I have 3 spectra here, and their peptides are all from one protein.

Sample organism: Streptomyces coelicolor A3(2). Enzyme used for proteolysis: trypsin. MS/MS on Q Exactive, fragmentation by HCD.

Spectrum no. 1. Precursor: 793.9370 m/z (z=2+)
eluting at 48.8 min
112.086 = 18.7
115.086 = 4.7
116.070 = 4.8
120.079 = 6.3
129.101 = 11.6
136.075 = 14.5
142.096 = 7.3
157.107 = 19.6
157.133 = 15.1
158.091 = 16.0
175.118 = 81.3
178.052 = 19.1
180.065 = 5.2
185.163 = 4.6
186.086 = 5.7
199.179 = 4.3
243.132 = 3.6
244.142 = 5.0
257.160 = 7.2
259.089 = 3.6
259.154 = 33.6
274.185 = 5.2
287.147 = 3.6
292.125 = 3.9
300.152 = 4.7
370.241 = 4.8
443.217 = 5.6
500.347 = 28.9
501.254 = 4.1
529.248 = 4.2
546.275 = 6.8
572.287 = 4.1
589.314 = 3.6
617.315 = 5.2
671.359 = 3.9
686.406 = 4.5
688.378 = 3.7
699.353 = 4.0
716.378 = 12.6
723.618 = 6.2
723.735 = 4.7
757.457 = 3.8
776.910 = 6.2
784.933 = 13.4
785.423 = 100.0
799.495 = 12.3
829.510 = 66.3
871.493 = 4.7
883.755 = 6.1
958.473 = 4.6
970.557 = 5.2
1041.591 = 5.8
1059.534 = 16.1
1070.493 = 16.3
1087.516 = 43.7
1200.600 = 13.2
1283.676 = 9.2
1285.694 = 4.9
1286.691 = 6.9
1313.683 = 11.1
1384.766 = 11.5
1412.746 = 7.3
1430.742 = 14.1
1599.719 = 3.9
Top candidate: RFGGQAVNAGEILVR, secure, 99%
Explained peaks:
175.118  y1
274.185  y2
500.347  y4
686.406  y6
757.457  y7
871.493  y8
970.557  y9
1041.591  y10
1283.676  y13
1430.742  y14
546.275  b5
617.315  b6
716.378  b7
958.473  b10
1087.516  b11
1200.600  b12
1313.683  b13
1412.746  b14
157.107  y1-H2O
158.091  y1-NH3
257.160  y2-NH3
370.241  y3-NH3
287.147  b2-NH3
529.248  b5-NH3
699.353  b7-NH3
1070.493  b11-NH3
589.314  a6
688.378  a7
1285.694  a13
784.933  precursor-H2O(2+)
785.423  precursor-NH3(2+)
186.086  int GQ
243.132  int EI
300.152  int GEI
112.086  imm R-NH3
120.079  imm F
1286.691  a13+i

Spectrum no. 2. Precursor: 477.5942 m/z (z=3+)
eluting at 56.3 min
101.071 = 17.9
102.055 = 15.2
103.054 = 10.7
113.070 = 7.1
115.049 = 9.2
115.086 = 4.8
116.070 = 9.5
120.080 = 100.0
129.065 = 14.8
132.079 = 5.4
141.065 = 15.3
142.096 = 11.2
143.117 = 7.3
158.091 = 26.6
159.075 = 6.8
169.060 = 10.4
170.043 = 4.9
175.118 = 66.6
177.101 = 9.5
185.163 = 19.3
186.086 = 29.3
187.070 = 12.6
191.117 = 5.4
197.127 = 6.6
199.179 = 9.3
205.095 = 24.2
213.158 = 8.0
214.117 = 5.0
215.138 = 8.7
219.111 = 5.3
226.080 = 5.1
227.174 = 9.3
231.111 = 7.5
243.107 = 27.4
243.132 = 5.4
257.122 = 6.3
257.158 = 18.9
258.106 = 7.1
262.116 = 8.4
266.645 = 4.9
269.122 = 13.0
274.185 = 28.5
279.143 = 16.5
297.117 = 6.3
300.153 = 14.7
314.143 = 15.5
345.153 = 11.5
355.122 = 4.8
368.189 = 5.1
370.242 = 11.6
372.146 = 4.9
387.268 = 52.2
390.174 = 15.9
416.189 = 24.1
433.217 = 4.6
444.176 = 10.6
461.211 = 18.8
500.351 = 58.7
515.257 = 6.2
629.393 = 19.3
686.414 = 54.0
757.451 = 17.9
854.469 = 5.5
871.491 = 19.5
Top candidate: FGGQAVNAGEILVR, secure, 99%
Explained peaks:
175.118  y1
274.185  y2
387.268  y3
500.351  y4
629.393  y5
686.414  y6
757.451  y7
871.491  y8
205.095  b2
262.116  b3
390.174  b4
461.211  b5
158.091  y1-NH3
257.158  y2-NH3
370.242  y3-NH3
854.469  y8-NH3
177.101  a2
433.217  a5
115.049  int GG
129.065  int AG
159.075  int GE-CO
169.060  int GE-H2O
185.163  int LV-CO
186.086  int GQ
187.070  int GE
199.179  int IL-CO
213.158  int LV
214.117  int VN
215.138  int EI-CO
227.174  int IL
243.107  int GGQ
243.132  int EI
257.122  int GQA
258.106  int AGE
300.153  int GEI
314.143  int GGQA
372.146  int NAGE
101.071  imm Q
102.055  imm E
120.080  imm F

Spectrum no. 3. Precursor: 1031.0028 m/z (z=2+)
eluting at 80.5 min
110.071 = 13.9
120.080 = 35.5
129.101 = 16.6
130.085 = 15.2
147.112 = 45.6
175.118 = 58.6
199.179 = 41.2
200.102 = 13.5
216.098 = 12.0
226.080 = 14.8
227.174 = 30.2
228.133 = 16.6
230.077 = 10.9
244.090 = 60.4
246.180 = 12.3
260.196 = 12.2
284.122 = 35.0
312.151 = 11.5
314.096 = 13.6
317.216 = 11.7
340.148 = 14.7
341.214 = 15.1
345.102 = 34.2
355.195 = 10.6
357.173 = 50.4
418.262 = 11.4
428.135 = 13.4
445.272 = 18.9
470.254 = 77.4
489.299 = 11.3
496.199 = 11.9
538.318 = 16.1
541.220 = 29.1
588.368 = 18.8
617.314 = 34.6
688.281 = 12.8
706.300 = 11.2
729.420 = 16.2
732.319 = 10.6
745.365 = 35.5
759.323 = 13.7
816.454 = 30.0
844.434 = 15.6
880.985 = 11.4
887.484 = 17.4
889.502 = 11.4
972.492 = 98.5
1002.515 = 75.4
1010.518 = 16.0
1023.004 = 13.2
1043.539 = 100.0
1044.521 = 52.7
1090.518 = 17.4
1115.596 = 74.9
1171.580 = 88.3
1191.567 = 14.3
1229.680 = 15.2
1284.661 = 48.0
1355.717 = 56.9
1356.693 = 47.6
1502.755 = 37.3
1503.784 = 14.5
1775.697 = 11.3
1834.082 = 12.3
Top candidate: GGDDTLFALQAGAVQFGTHR, secure, 99%
Explained peaks:
175.118  y1
470.254  y4
617.314  y5
745.365  y6
844.434  y7
972.492  y9
1043.539  y10
1171.580  y11
1284.661  y12
1355.717  y13
1502.755  y14
1002.515  y19(2+)
230.077  b3
345.102  b4
706.300  b7
428.135  b5-H2O
541.220  b6-H2O
688.281  b7-H2O
759.323  b8-H2O
200.102  int QA
228.133  int VQ
110.071  imm H
120.080  imm F

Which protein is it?
Large ribosomal subunit protein bL27 (rpmA, Q9L1I1).

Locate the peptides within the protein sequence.
RFGGQAVNAGEILVR (25-39), FGGQAVNAGEILVR (26-39), GGDDTLFALQAGAVQFGTHR (54-73).

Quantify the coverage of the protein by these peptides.
The peptides include 35 of the 84 residues of the protein (42%).